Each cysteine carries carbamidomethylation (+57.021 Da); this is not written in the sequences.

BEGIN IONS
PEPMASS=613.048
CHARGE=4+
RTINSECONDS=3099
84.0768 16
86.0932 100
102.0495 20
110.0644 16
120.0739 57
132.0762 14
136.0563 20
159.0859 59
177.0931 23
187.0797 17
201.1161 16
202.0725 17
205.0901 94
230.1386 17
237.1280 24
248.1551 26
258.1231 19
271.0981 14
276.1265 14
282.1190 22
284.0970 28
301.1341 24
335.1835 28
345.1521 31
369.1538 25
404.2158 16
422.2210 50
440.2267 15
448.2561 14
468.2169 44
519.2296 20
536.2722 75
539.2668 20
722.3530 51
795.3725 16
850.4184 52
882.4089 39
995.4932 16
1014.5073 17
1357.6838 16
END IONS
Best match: FGASISGSHVAIDDIEGAWNSSTK (confidence 90%)
PTMs: none; Chemical formula: C106H161N29O38; Theoretical neutral mass: 2448.1557 Da; Intensity explained: 50%; Backbone bonds with an ion: 10 of 23; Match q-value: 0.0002; Precursor neutral mass: 2448.163 Da
Annotated peaks:
b2-H2O: 187.08
b2: 205.09
y2: 248.16
b3-H2O: 258.12
b3: 276.13
int GSH: 282.12
int WN: 301.13
y3: 335.18
b4-H2O: 345.15
int SGSH: 369.15
y4-H2O: 404.22
y4: 422.22
y5-NH3: 519.23
y5: 536.27
y6: 722.35
y8: 850.42
b11: 1014.51
b14: 1357.68

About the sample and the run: Phosphopeptide enrichment by HAMMOC (hydroxy acid-modified metal oxide chromatography) followed by LC-MS/MS; some runs analyse a precipitate fraction. The sample was digested using trypsin.